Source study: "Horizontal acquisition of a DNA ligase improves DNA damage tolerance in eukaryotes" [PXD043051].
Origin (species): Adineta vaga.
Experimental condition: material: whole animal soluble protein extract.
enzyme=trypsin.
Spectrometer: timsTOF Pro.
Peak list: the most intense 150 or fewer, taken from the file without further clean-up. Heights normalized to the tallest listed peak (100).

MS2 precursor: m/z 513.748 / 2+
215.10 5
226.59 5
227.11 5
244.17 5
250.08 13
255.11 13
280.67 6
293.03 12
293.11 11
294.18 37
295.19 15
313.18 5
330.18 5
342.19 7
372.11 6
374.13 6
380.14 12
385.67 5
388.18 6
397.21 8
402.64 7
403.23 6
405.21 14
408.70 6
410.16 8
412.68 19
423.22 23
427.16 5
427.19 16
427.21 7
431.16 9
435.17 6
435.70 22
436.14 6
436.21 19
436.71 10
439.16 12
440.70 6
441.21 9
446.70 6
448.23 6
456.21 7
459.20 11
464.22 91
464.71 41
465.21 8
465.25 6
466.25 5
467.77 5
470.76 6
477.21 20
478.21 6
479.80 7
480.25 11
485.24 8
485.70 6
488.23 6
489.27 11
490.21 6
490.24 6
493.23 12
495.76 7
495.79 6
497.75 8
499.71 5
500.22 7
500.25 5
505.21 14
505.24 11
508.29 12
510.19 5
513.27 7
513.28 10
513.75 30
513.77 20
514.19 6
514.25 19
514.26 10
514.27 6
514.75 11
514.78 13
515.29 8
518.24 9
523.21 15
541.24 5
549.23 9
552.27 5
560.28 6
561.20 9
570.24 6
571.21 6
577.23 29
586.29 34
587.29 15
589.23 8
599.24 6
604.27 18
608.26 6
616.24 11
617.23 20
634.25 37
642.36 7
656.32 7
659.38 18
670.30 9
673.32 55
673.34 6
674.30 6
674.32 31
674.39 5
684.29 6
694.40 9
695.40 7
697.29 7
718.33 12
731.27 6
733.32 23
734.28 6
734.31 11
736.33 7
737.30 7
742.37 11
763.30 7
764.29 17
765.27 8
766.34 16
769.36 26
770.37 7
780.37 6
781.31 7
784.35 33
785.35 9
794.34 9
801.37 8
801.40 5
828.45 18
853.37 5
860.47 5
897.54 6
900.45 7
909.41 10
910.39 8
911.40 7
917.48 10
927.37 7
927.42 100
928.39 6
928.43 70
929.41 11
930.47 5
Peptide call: VGS(-h2o)QSYEFK
How sure: good
Alternative assignments: -
Modifications: dehydration on S3
Calculated mass: 1025.4818 Da
Bond coverage: 7 of 8
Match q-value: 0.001
Measured neutral mass: 1025.481 Da
Peaks accounted for: int(GS(-h2o)Q) at 255.11 | y2 at 294.18 | y2 iso1 at 295.19 | int(SYE) at 380.14 | y3-H2O at 405.21 | y3 at 423.22 | y7-NH3 2+ at 427.19 | y7 2+ at 435.70 | y7 2+ iso1 at 436.21 | y7 2+ iso2 at 436.71 | b5 at 441.21 | y8 2+ at 464.22 | y8 2+ iso1 at 464.71 | y8 2+ iso2 at 465.21 | parent-NH3 2+ at 505.24 | parent 2+ at 513.75 | parent 2+ iso1 at 514.25 | parent 2+ iso2 at 514.75 | y4 at 586.29 | y4 iso1 at 587.29 | b6 at 604.27 | y5 at 673.32 | y5 iso1 at 674.32 | b7 at 733.32 | y6-NH3 at 784.35 | y6 at 801.37 | y7-NH3 at 853.37 | y8-H2O at 909.41 | y8-NH3 at 910.39 | y8-NH3 iso1 at 911.40 | y8 at 927.42 | y8 iso1 at 928.43